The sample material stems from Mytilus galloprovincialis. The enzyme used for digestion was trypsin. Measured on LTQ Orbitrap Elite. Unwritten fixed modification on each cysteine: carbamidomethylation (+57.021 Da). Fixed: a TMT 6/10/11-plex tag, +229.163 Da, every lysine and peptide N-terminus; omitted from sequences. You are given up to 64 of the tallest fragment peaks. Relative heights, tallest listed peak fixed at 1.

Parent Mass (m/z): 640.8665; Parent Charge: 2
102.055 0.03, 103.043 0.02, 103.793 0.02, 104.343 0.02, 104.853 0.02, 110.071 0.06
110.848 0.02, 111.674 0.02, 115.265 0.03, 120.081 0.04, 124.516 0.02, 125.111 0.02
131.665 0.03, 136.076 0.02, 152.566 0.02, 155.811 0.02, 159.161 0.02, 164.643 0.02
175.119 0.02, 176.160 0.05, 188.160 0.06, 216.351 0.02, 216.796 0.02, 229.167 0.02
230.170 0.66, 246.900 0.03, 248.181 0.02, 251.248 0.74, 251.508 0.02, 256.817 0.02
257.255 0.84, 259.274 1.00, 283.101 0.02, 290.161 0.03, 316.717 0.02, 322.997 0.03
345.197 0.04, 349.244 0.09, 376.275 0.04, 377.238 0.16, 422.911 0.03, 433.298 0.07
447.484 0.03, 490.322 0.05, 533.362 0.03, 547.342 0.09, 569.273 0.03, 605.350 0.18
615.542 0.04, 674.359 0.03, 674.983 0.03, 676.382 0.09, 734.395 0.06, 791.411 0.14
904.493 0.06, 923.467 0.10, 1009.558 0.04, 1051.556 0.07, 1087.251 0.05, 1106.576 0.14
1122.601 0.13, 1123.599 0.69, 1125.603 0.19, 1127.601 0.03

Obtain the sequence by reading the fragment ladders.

The 2+ precursor ion, m/z 640.8665, has neutral mass 1279.718 Da.

We read the y series from the C-terminus, starting from water plus a proton (19.018):
y1 376.275: +357.257 = K(+229.16)
y2 433.298: +57.023 = G
y3 547.342: +114.044 = N
y4 676.382: +129.040 = E
y5 791.411: +115.029 = D
y6 904.493: +113.082 = L/I
From the final y ion to the full peptide (MH+): 376.23 = F with the terminal +229.16

For the b series, read from the N-terminus and start from a proton (1.007):
b1 377.238: +376.231 = F with the terminal +229.16
b2 490.322: +113.084 = L/I
b3 605.350: +115.028 = D
b4 734.395: +129.045 = E
Delta mass, final b ion to full peptide (MH+ minus water): 528.32 = a stretch that the mass alone does not identify

Peptide match FLDENGK; calc. mass 1279.718 Da. The masses do not tell L from I, so that choice is not read from the ladders.

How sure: 0.95
Interpreted peaks:
- 102.055: immonium E
- 120.081: immonium F
- 230.170: cleaved tag
- 349.244: a_1
- 376.275: y_1
- 377.238: b_1
- 433.298: y_2
- 490.322: b_2
- 547.342: y_3
- 605.350: b_3
- 676.382: y_4
- 734.395: b_4
- 791.411: y_5
- 904.493: y_6